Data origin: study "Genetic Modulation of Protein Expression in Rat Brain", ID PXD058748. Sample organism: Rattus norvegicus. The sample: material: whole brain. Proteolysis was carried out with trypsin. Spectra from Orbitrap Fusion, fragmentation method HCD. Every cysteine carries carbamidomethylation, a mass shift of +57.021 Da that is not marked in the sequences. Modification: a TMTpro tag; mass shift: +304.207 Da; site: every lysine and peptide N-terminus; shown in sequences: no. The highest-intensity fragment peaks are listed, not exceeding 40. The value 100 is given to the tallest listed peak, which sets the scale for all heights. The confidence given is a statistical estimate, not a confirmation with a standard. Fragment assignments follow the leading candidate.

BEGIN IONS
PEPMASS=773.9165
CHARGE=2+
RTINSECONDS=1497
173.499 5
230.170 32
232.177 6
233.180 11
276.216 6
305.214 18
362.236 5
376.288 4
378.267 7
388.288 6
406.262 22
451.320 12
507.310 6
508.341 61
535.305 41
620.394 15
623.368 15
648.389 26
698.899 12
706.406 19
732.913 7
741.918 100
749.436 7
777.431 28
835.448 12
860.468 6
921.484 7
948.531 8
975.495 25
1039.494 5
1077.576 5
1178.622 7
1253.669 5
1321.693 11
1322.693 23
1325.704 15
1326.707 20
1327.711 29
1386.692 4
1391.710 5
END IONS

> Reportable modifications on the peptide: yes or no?
Reportable modification: yes; oxidation on M5.

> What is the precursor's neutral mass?
M = (m/z − 1.00728) × 2 = 1545.818 Da.

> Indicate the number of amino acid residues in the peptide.
Its length is 8 residues.

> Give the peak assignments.
tag ion 305.21
a1+ 378.27
b1+ 406.26
y1+ 451.32
a2+ 507.31
y2+ 508.34
b2+ 535.31
a3+ 620.39
y3+ 623.37
b3+ 648.39
y4-CH4SO+ 706.41
p-CH4SO++ 741.92
a4+ 749.44
b4+ 777.43
y5-CH4SO+ 835.45
b5-CH4SO+ 860.47
y6-CH4SO+ 948.53
b6-CH4SO+ 975.50
b6+ 1039.49
y7-CH4SO+ 1077.58

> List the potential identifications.
TEIEM[+15.9949]DGK
Probability correct: 0.99

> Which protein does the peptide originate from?
Sodium/calcium exchanger 1 (Slc8a1, Q01728), residues 284 to 291.

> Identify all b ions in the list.
b1, b2, b3, b4 and b6.

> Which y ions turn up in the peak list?
y1, y2 and y3.